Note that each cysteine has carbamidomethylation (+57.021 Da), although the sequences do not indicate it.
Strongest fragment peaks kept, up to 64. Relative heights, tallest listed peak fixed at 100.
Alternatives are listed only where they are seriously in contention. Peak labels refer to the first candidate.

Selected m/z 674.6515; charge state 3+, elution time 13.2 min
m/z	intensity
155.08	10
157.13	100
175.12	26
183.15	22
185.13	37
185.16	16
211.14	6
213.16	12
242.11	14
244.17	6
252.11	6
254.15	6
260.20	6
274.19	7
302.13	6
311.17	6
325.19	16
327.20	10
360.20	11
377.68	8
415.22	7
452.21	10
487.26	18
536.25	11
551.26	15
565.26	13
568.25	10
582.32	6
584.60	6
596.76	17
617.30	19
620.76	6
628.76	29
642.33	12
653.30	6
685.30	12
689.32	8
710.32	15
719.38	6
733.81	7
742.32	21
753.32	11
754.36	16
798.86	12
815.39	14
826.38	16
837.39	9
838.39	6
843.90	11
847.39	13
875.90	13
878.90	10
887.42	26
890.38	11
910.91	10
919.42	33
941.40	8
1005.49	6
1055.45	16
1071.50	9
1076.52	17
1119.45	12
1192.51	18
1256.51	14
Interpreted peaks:
157.13 → a2
185.13 → b2
919.42 → y17 2+
628.76 → y11 2+
175.12 → y1
887.42 → y17-CH4SO 2+
183.15 → int(PI-CO)
742.32 → y13 2+
1192.51 → y11-CH4SO
487.26 → y5-CH4SO
596.76 → y11-CH4SO 2+
826.38 → y8-CH4SO
325.19 → int(PIN)
1055.45 → y10-CH4SO
710.32 → y13-CH4SO 2+
551.26 → y5
815.39 → y15-CH4SO 2+
1256.51 → y11
242.11 → int(SGP)
875.90 → y16 2+
847.39 → y15 2+
1119.45 → y10
685.30 → y12 2+
798.86 → y14 2+
753.32 → y7
890.38 → y8
843.90 → y16-CH4SO 2+
155.08 → int(GP)
910.91 → y17-NH3 2+
941.40 → y9-CH4SO
689.32 → y7-CH4SO
733.81 → y13-NH3 2+
254.15 → b3-H2O
653.30 → y12-CH4SO 2+
211.14 → int(PI)
311.17 → b4-H2O
252.11 → int(HN)
838.39 → y15-H2O 2+
244.17 → a3
Ranked matches:
* ALSGPINIHNDHSDTM(ox)GAR | 99%
Theoretical neutral mass: 2020.9385 Da
Cleavages seen: 12 of 18
Source protein: Pyruvate flavodoxin/ferredoxin oxidoreductase domain protein (Cthe_2392, A3DI15)
Position in protein: 110-128
Organism: Acetivibrio thermocellus
Neutral mass: 2020.933 Da
Residues whose order the peaks leave open: A1-L2, N10-D11, S13-D14, T15-A18

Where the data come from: Experimental condition: organism: SEM1b microbial consortium (Ruminiclostridium thermocellum, Coprothermobacter proteolyticus, Methanothermobacter thermautotrophicus and others); material: cells from culture; medium: spruce cellulose medium; time: 13 h. Digestion protease: trypsin. Instrument: Q Exactive (fragmentation by HCD).